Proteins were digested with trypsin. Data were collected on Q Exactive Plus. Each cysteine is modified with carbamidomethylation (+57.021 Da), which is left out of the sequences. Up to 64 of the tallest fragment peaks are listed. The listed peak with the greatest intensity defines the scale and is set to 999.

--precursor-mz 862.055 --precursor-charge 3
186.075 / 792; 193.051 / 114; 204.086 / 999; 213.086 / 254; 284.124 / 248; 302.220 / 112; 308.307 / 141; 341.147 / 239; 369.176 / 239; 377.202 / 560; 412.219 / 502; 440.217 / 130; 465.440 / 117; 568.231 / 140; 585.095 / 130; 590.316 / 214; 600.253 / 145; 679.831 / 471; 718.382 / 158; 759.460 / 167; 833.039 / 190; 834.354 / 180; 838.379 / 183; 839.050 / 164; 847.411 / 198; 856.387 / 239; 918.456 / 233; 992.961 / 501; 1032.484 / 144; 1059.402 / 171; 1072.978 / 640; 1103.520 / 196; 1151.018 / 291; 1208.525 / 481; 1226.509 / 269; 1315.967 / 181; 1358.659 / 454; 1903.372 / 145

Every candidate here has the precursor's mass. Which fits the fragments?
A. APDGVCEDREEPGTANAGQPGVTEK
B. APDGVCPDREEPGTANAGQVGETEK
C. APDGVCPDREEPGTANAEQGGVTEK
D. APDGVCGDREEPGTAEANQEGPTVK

Answer: C
Matched b and y ions per candidate: 9 for A, 16 for B, 18 for C and 8 for D.

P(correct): 99%
Ion assignments: 377.202 is y3, 590.316 is y6, 718.382 is y7, 847.411 is y8, 918.456 is y9, 1032.484 is y10, 1103.520 is y11, 1358.659 is y14, 679.831 is y14²⁺, 992.961 is y19²⁺, 1072.978 is y20²⁺, 1151.018 is y22²⁺, 1208.525 is y23²⁺, 838.379 is y24³⁺, 284.124 is b3, 341.147 is b4, 440.217 is b5, 600.253 is b6, 1226.509 is b11, 412.219 is a5, 856.387 is p-NH3³⁺, 213.086 is internal PD, 369.176 is internal PDGV